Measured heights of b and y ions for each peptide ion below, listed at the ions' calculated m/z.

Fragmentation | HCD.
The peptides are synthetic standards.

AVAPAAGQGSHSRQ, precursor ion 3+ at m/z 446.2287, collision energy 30
147.076 2 y1
171.113 64 b2
242.150 13 b3
264.138 2 y4++
303.178 2 y2
336.165 2 y6++
390.210 12 y3
400.194 5 y7++
428.705 20 y8++
464.223 51 y9++
499.742 65 y10++
527.268 10 y4
548.268 100 y11++
583.787 39 y12++
614.300 6 y5
671.322 23 y6
799.381 6 y7
856.402 20 y8
927.439 17 y9
998.476 12 y10

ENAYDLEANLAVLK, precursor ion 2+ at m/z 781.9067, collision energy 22
147.113 28 y1
244.093 58 b2
260.197 73 y2
315.130 100 b3
359.265 44 y3
430.302 36 y4
478.193 28 b4
485.800 1 y9++
543.386 13 y5
593.220 22 b5
624.845 14 y11++
657.429 34 y6
660.364 9 y12++
706.304 19 b6
717.385 4 y13++
728.466 84 y7
835.347 10 b7
857.509 99 y8
906.384 4 b8
970.593 53 y9
1020.427 2 b9
1085.620 88 y10
1133.511 4 b10
1204.548 4 b11
1248.683 42 y11
1303.616 5 b12
1319.721 21 y12
1416.701 3 b13

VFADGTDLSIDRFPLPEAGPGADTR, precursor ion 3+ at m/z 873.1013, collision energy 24
175.119 4 y1
247.144 91 b2
276.167 61 y2
308.656 4 y6++
318.181 26 b3
433.208 17 b4
462.231 4 y4
485.733 100 y10++
490.230 4 b5
590.801 7 y12++
616.305 20 y6
645.820 6 b12++
664.336 2 y13++
673.326 28 y7
706.304 9 b7
719.354 9 b13++
742.386 17 y14++
744.363 28 y8
767.880 9 b14++
799.900 26 y15++
819.388 7 b8
824.422 19 b15++
856.442 24 y16++
899.958 52 y17++
906.420 4 b9
937.470 4 b17++
956.500 30 y18++
970.459 100 y10
972.989 4 b18++
1001.499 6 b19++
1014.013 30 y19++
1064.537 15 y20++
1083.543 7 y11
1093.048 33 y21++
1150.561 33 y22++
1180.596 13 y12
1186.080 74 y23++
1259.614 7 y24++
1290.632 2 b12
1437.701 7 b13
1647.838 15 b15

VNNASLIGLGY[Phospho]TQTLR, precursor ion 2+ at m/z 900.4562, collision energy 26
175.119 3 y1
214.119 5 b2
288.203 2 y2
328.162 7 b3
389.251 3 y3
399.199 8 b4
486.231 3 b5
517.309 2 y4
599.315 10 b6
618.357 4 y5
712.399 8 b7
769.420 4 b8
861.387 6 y6
882.504 5 b9
918.408 44 y7
1031.492 14 y8
1088.514 100 y9
1201.598 38 y10
1314.682 11 y11
1401.714 15 y12
1472.751 3 y13

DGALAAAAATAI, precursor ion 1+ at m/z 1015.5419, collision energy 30
244.093 26 b3
357.177 20 b4
428.214 50 b5
499.251 78 b6
570.288 100 b7
641.325 85 b8
712.362 27 b9
813.410 19 b10

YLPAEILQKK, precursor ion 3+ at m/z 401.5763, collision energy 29
147.113 14 y1
275.208 8 y2
277.155 10 b2
403.266 6 y3
415.261 8 y7++
463.787 100 y8++
516.350 10 y4
520.329 4 y9++
629.434 13 y5
758.477 27 y6
829.514 31 y7

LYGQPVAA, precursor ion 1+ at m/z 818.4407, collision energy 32
161.092 6 y2
260.160 7 y3
277.155 56 b2
334.176 13 b3
357.213 100 y4
462.235 17 b4
559.287 5 b5
658.356 6 b6
729.393 3 b7

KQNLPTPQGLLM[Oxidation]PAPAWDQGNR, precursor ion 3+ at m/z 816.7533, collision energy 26
175.119 2 y1
346.183 2 y3
472.223 24 y8++
474.242 9 y4
482.764 5 b9++
484.288 16 b4
507.741 2 y9++
539.306 11 b10++
556.268 21 y10++
589.269 5 y5
595.848 10 b11++
629.785 11 y11++
669.366 19 b12++
682.388 10 b6
686.327 1 y12++
717.892 1 b13++
753.411 9 b14++
775.348 7 y6
846.385 3 y7
883.936 7 y16++
907.500 4 b8
943.438 100 y8
964.521 6 b9
982.986 5 y18++
1014.475 6 y9
1077.605 14 b10
1111.528 87 y10
1190.689 14 b11
1258.563 12 y11
1337.725 13 b12
1371.647 3 y12
1505.814 3 b14

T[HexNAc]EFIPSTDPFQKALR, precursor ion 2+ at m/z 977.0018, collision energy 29
175.119 3 y1
288.203 1 y2
359.240 3 y3
487.335 2 y4
538.298 1 y9++
581.245 1 b3
581.814 1 y10++
630.341 80 y11++
686.883 13 y12++
760.417 9 y13++
824.938 1 y14++
859.515 38 y7
974.542 4 y8
1075.589 2 y9
1162.621 5 y10
1259.674 100 y11
1372.758 5 y12
1519.827 2 y13